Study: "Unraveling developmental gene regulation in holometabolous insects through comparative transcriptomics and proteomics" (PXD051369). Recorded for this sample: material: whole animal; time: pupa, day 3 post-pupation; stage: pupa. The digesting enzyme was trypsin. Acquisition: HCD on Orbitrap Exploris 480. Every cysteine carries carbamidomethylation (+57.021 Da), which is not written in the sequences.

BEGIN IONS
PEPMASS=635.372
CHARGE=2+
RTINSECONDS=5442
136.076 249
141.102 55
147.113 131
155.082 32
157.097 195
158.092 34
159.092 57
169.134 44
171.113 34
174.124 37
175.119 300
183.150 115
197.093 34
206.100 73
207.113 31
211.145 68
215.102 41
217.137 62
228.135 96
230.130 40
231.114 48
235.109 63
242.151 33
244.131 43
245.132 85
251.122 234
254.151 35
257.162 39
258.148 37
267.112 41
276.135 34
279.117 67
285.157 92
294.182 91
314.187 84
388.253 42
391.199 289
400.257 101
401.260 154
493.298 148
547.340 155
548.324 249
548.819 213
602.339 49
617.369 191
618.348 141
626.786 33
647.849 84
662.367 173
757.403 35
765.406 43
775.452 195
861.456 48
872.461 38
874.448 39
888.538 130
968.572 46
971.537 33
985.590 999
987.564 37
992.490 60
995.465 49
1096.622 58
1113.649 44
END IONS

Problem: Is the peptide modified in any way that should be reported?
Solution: Negative.

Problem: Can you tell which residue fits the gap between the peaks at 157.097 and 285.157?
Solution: For a gap of 128.060, the match is glutamine (Q), with residue mass 128.059.

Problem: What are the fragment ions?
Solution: y1 175.119, y4 547.340, y5 662.367, y6 775.452, y7 888.538, y8 985.590, y8^2 493.298, y9 1113.649, b2 157.097, b3 285.157, y1-NH3 158.092, y8-NH3 968.572, y9-NH3 1096.622, y9-NH3^2 548.819, a3 257.162, internal PL-CO 183.150, internal PL 211.145, internal ML-CO 217.137, internal VQ 228.135, internal ML 245.132

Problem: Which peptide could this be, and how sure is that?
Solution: GVQPLLDMLKR
P(correct): 0.99
Next best: -